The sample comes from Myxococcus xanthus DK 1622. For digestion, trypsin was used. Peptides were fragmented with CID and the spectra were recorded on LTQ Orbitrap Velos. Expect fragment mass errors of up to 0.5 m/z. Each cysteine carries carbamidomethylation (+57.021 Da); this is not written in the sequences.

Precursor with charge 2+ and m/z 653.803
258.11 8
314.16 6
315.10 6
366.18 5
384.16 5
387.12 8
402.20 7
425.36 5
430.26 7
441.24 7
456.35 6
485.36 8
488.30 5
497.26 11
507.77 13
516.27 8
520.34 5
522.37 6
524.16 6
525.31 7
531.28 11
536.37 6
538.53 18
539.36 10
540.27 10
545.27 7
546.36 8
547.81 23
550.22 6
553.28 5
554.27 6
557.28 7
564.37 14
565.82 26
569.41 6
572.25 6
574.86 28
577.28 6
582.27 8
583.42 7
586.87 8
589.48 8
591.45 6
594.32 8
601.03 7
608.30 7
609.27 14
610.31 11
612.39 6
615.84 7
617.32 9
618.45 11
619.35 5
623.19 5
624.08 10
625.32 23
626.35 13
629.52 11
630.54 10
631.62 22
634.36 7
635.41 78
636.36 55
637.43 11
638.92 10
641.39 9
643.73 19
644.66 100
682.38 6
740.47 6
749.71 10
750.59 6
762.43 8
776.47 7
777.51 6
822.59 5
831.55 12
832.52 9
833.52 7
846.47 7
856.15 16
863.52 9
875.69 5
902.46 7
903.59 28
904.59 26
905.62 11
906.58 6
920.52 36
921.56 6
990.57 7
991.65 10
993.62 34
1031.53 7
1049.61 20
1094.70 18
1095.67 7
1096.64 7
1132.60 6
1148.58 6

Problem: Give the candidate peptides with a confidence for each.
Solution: SAVEGTNYYFR
Assignment confidence: firm, 99%

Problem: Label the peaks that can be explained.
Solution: 485.36 = y3; 762.43 = y5; 863.52 = y6; 920.52 = y7; 1049.61 = y8; 1148.58 = y9; 574.86 = y9^2; 258.11 = b3; 387.12 = b4; 545.27 = b6; 1132.60 = b10; 846.47 = y6-NH3; 902.46 = y7-H2O; 1031.53 = y8-H2O; 641.39 = b7-H2O; 644.66 = prec-H2O^2; 921.56 = y7 13C

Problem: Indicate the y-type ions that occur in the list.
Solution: y3, y5, y6, y7, y8 and y9.

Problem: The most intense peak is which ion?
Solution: The peak at m/z 644.66 is assigned to prec-H2O^2, which represents the whole peptide after loss of water.

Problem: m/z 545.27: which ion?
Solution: m/z 545.27 is labelled b6, which refers to the first 6 residues (SAVEGT), charge 1+.